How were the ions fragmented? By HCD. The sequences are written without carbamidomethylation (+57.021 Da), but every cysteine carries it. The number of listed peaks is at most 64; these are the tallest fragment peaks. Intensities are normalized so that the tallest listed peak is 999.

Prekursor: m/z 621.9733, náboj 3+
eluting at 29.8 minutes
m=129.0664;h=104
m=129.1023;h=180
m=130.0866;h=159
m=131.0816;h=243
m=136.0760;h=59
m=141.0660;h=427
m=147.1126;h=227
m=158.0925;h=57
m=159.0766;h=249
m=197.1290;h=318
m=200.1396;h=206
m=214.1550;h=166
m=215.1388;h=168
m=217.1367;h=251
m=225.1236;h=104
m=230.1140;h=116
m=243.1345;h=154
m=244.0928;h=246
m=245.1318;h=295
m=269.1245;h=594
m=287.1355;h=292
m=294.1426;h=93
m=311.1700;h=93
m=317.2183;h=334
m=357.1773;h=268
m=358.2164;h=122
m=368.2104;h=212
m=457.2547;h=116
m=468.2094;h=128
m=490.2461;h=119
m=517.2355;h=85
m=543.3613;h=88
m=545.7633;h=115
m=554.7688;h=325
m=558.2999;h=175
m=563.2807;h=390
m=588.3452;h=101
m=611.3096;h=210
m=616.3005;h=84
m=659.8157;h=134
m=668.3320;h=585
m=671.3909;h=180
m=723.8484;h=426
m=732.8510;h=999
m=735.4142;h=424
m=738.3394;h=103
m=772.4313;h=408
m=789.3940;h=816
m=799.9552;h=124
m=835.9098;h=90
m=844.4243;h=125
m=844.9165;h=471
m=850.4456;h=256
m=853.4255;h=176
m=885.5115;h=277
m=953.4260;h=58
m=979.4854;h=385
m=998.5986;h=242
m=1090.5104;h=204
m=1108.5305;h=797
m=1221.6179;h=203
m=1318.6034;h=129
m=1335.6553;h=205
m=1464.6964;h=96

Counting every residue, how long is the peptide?
A total of 16 residues.

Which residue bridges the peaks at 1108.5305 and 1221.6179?
The peaks are 113.0874 apart, matching leucine or isoleucine (L/I) with residue mass 113.0841.

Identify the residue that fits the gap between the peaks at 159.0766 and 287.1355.
The spacing comes out at 128.0589. That corresponds to glutamine (Q), residue mass 128.0586.

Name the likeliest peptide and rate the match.
GTQIENIEEDFRN[+0.9840]GLK - very high, 99%

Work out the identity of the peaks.
147.1126 -> y1 +K; 317.2183 -> y3 +GL; 588.3452 -> y5 +RN[+0.9840]; 735.4142 -> y6 +F; 368.2104 -> y6++; 850.4456 -> y7 +D; 979.4854 -> y8 +E; 490.2461 -> y8++; 1108.5305 -> y9 +E; 554.7688 -> y9++; 1221.6179 -> y10 +I; 611.3096 -> y10++; 1335.6553 -> y11 +N; 668.3320 -> y11++; 1464.6964 -> y12 +E; 732.8510 -> y12++; 789.3940 -> y13++ +I; 853.4255 -> y14++ +Q; 159.0766 -> b2 +GT; 287.1355 -> b3 +Q; 129.1023 -> y1-H2O; 130.0866 -> y1-NH3; 1090.5104 -> y9-H2O; 545.7633 -> y9-H2O++; 659.8157 -> y11-NH3++; 723.8484 -> y12-H2O++; 844.4243 -> y14-H2O++; 844.9165 -> y14-NH3++; 141.0660 -> b2-H2O; 269.1245 -> b3-H2O; 131.0816 -> a2; 616.3005 -> precursor-NH3+++; 215.1388 -> internal-IE-CO; 225.1236 -> internal-IE-H2O; 230.1140 -> internal-TQ; 243.1345 -> internal-IE; 244.0928 -> internal-EN; 357.1773 -> internal-IEN

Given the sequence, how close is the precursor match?
The deviation from the calculated m/z of 621.9743 is -1.6 ppm.

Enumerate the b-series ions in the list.
b2 and b3.